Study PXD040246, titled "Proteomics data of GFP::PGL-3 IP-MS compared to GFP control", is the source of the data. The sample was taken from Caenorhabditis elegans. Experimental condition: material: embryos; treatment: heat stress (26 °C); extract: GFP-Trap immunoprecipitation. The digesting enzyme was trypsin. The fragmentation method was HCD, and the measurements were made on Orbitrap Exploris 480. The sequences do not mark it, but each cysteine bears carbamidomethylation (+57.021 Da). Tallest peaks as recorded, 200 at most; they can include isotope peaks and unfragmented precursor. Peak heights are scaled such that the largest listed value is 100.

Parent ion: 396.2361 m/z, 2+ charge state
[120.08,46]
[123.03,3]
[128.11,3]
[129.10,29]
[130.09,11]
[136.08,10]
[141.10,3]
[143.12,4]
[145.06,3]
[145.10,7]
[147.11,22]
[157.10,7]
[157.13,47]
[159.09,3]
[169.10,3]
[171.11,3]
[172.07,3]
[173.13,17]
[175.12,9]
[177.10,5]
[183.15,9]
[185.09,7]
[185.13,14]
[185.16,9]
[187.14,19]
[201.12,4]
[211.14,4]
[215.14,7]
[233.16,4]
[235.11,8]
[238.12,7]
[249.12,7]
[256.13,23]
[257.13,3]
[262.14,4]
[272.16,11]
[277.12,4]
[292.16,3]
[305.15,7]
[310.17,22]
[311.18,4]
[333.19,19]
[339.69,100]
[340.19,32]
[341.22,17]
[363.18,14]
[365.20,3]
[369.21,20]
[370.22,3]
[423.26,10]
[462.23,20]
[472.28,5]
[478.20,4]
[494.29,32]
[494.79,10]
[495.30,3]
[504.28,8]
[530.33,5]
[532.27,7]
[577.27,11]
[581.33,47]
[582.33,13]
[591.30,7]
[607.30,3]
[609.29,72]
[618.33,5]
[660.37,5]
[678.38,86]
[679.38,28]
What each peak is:
mz,ion
147.11,y1 +K
310.17,y2 +Y
423.26,y3 +I
494.29,y4 +A
581.33,y5 +S
678.38,y6 +P
339.69,y6^2
211.14,b2 +IP
369.21,b4 +SA
129.10,y1-H2O
130.09,y1-NH3
292.16,y2-H2O
660.37,y6-H2O
183.15,a2
341.22,a4
157.10,int PS-CO
157.13,int AI-CO
185.09,int PS
185.13,int AI
238.12,int PSA-H2O
256.13,int PSA
272.16,int SAI
532.27,int PSAIY
136.08,imm(Y)
311.18,y2 13C
340.19,y6^2 13C
495.30,y4 13C
582.33,y5 13C
679.38,y6 13C
Candidate peptides:
- IPSAIYK, probability 0.99
Calculated mass: 790.4589 Da; Error: -1.6 ppm; Bonds covered: 6 of 6; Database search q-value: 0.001; Source protein: Helicase sen1 (herd-1, Q9NEM5); Species: Caenorhabditis elegans